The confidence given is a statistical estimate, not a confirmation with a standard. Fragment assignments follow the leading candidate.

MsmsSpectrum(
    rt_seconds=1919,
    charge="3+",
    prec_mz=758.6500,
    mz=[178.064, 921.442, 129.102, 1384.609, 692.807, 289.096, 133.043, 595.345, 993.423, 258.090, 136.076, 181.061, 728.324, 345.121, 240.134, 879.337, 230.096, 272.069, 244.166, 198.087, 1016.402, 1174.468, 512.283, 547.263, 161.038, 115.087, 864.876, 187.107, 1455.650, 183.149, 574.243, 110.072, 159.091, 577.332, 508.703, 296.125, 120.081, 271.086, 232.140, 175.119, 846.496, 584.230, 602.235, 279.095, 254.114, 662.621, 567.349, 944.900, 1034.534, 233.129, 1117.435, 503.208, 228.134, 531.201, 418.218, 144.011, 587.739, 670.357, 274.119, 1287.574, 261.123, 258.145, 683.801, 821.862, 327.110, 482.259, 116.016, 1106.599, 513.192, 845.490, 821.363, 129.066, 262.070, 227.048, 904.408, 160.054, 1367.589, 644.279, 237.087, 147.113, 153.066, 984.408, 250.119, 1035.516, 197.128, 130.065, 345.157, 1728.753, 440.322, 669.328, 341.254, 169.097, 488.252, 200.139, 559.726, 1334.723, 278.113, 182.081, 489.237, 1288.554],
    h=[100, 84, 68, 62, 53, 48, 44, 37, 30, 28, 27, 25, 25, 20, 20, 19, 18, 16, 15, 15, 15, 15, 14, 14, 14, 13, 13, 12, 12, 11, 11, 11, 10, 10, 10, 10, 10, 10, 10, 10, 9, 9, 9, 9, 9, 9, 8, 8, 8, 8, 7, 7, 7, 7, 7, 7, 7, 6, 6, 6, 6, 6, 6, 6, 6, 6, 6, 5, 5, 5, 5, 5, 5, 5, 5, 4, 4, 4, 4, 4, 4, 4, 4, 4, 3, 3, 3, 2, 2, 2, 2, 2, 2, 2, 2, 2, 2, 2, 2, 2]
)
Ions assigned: 175.119: y1; 232.140: y2; 418.218: y3; 547.263: y4; 879.337: y7; 1016.402: y8; 508.703: y8++; 1117.435: y9; 1174.468: y10; 587.739: y10++; 644.279: y11++; 1384.609: y12; 692.807: y12++; 1455.650: y13; 728.324: y13++; 821.363: y14++; 1728.753: y15; 864.876: y15++; 944.900: y16++; 993.423: y17++; 662.621: y17+++; 289.096: b2; 1367.589: y12-NH3; 683.801: y12-H2O++; 984.408: y17-H2O++; 271.086: b2-H2O; 272.069: b2-NH3; 133.043: a1; 327.110: internal-PC[Carbamidomethyl]S-H2O; 345.121: internal-PC[Carbamidomethyl]S; 345.157: internal-SWA; 531.201: internal-PC[Carbamidomethyl]SW; 602.235: internal-PC[Carbamidomethyl]SWA; 110.072: immonium H; 159.091: immonium W; 821.862: y14++ isotope
Peptide: C[Carbamidomethyl]QPC[Carbamidomethyl]SWAPLGTHGC[Carbamidomethyl]DEWGR 99%
Chemical formula: C95H136N30O30S3
Precursor mass error: +3.6 ppm
From protein: Tumor necrosis factor receptor superfamily member 19L (RELT, Q969Z4)
Organism: Homo sapiens
Measured neutral mass: 2272.928 Da
Order not fixed by the main ion series: C1-Q2, G13-D15

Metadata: Organism(s): Homo sapiens. Experimental condition: material: urine; clinical group: healthy; extract: protein fraction (ultrafiltration retentate, digested); fraction: fraction 6; method: LC-MS/MS, Q Exactive. Fragmentation by HCD.